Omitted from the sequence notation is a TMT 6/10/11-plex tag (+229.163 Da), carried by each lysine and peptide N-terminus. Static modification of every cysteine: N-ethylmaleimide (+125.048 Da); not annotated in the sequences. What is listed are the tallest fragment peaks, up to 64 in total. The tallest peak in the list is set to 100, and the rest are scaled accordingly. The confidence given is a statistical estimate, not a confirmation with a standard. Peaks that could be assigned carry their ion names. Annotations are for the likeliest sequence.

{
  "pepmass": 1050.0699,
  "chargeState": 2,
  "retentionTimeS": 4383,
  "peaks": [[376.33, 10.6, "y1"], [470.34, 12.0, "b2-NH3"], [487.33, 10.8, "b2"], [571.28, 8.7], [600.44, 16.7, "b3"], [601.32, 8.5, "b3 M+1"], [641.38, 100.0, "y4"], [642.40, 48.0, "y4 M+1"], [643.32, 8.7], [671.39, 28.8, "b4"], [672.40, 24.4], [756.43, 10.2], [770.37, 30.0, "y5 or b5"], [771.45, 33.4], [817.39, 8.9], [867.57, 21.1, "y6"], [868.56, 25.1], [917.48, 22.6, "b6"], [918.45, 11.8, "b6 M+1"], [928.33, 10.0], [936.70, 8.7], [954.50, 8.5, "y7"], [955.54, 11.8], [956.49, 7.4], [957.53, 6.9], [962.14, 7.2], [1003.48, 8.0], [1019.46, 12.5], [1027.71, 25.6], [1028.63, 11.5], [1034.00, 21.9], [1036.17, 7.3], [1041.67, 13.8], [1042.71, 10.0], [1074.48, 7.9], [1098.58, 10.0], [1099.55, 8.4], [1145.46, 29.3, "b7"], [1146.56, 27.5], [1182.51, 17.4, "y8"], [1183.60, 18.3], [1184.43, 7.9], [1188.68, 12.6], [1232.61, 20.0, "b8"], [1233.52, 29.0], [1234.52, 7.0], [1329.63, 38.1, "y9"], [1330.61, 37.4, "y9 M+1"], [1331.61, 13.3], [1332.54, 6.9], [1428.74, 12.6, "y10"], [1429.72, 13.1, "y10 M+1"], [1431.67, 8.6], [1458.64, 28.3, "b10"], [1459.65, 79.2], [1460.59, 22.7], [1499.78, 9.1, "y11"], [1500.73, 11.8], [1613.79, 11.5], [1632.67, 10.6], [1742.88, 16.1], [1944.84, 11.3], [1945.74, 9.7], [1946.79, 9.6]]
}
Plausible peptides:
  QELAVFCSPEPPAK, very strong
Formula: C90[13C]8H153N19[15N]2O27S
Calculated monoisotopic mass: 2098.1175 Da
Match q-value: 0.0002
Source protein: Talin-1 (Tln1, P26039)
Position in protein: 2155-2168
Neutral mass: 2098.125 Da
Order not shown by the fragments: Q1-E2, P9-E10, P11-A13

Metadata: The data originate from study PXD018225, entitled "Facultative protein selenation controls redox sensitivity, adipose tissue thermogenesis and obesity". The sample analysed here came from Mus musculus. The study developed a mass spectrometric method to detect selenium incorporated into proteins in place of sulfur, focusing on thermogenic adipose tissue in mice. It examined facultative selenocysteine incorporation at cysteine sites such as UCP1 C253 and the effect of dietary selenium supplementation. The proteins had been digested by trypsin. The instrument in this experiment was LTQ Orbitrap Velos; ions were fragmented by CID. Low-resolution MS/MS; allow 0.5 m/z on fragment masses.